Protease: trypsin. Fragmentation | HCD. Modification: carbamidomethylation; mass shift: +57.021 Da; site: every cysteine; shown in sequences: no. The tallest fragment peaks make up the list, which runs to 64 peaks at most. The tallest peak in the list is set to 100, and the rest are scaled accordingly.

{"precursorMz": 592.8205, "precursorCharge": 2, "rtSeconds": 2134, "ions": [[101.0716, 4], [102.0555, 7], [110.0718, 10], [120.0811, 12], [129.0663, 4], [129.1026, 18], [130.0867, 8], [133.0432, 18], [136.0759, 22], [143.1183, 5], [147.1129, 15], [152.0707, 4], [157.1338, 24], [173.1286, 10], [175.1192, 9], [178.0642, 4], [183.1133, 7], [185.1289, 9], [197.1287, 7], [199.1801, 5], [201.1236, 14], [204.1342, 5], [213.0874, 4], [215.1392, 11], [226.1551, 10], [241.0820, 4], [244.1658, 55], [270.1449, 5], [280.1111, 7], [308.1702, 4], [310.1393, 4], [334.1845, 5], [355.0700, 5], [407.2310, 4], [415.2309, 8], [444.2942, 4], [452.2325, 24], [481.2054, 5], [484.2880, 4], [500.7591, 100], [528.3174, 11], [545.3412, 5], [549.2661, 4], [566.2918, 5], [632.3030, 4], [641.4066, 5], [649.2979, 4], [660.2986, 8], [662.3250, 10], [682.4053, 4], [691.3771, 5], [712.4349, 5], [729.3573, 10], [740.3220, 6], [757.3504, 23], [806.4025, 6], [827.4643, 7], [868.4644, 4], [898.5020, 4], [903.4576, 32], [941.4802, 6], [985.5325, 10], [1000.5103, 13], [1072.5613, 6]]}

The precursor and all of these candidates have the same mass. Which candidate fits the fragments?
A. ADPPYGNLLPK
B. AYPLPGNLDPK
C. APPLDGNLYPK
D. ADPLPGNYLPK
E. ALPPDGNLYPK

The answer is ALPPDGNLYPK, option E.

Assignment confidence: almost certain
Peak annotations:
- 500.7591: y9++
- 244.1658: y2
- 903.4576: y8
- 157.1338: a2
- 452.2325: y8++
- 136.0759: Imm-Y
- 129.1026: y1-H2O
- 147.1129: y1
- 1000.5103: y9
- 226.1551: y2-H2O
- 185.1289: b2
- 130.0867: y1-NH3
- 660.2986: internal PDGNLY
- 941.4802: b9
- 806.4025: y7
- 481.2054: internal PPDGN
- 691.3771: y6
- 213.0874: internal PD
- 407.2310: y3
- 310.1393: internal PPD